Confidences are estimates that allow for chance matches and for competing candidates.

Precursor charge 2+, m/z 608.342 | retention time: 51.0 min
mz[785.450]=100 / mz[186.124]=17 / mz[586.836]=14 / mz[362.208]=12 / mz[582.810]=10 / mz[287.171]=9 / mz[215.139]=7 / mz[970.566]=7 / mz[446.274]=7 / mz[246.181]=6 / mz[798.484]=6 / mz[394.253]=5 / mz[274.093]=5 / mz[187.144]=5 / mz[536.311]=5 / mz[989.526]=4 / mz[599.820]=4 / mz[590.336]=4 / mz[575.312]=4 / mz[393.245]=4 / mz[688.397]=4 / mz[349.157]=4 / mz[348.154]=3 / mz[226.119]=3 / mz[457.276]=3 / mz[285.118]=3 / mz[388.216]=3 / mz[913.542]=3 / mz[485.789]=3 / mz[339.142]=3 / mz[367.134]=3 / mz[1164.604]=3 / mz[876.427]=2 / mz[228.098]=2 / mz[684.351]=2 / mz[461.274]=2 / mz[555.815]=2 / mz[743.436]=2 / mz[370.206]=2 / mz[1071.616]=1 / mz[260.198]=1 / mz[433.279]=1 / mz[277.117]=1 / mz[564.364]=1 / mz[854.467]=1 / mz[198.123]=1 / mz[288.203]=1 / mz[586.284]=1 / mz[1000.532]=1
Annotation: y7 785.450, int GK 186.124, int TGK 287.171, y9 970.566, y4 446.274, y10^2 536.311, precursor-17^2 599.820, y5 575.312, y6 688.397, y8^2 457.276, b3-18 285.118, y8 913.542, y9^2 485.789, b2-18 228.098, y10 1071.616, y2 288.203
Ranked matches:
- (+43.01)-TTGKPIEASIR, probability 0.99
Modified residues: carbamylation on the N-terminus
Calculated mass: 1214.6619 Da
Intensity explained: 58%
Bond coverage: 8 of 10
Species: Homo sapiens
Stretches of unproven order: A8-S9, I10-R11

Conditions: The sample comes from Homo sapiens. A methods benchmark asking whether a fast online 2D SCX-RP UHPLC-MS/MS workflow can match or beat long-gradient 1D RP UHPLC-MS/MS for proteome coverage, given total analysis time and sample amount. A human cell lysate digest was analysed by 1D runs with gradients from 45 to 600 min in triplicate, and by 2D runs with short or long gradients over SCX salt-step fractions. Recorded for this sample: run type: fraction series; material: cell lysate tryptic digest; method: 2D SCX-RP UHPLC-MS/MS, long gradients; fraction: SCX 20 mM salt step. Proteins were digested with trypsin. Fragmentation by HCD.